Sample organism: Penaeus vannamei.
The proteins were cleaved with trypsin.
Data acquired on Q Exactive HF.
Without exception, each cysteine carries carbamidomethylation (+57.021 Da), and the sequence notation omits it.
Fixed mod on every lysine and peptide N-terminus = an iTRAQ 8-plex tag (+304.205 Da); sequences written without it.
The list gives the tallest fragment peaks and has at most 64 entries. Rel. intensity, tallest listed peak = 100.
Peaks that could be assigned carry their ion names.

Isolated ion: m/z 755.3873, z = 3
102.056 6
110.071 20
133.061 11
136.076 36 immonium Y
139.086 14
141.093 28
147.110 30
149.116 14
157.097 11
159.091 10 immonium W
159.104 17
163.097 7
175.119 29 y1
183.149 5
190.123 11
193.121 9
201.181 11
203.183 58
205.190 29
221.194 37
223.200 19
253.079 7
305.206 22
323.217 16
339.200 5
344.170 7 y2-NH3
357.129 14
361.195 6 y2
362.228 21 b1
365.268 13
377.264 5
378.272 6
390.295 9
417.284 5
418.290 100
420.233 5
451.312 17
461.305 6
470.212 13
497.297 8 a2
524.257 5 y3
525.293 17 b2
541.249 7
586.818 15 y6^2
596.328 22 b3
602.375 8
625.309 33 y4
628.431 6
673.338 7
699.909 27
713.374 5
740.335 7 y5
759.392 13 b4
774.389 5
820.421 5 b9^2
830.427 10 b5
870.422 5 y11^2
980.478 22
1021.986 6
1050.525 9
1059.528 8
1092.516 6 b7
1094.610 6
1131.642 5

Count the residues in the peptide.
13 residues long.

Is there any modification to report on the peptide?
Modifications to report: none.

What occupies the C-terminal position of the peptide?
Arginine [R].

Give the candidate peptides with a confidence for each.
{"GYAYAFDKDTYWR": "99%"}

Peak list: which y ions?
y1, y2, y3, y4, y5, y6 and y11.

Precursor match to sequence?
The m/z should be 755.3914 in theory, so the error is -5.4 ppm.

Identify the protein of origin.
Metalloendopeptidase (C7M84_020532, A0A3R7QAF3), residues 182 to 194.